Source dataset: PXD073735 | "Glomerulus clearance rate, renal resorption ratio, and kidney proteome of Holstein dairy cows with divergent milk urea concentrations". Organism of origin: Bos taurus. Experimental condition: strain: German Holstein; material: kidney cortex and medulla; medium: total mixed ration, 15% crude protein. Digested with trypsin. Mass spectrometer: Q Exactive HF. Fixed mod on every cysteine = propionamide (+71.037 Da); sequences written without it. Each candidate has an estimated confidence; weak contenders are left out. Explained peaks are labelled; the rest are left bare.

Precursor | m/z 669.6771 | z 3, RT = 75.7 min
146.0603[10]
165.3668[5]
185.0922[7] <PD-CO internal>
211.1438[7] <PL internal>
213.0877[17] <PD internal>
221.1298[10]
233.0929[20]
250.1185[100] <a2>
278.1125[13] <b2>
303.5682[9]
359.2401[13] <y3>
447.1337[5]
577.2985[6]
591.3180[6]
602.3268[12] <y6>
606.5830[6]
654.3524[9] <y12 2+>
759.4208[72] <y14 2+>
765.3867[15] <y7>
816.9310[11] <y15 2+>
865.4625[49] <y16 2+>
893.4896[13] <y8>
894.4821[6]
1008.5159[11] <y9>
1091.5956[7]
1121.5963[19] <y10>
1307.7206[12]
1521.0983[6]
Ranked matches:
  NYPDPLSVIDKYGADALR (confidence 0.99)
Share of listed intensity explained: 77%
Cleavages seen: 10 of 17
From protein: Isoleucine--tRNA ligase, cytoplasmic (IARS1, A0AAA9TK25)
Measured neutral mass: 2006.009 Da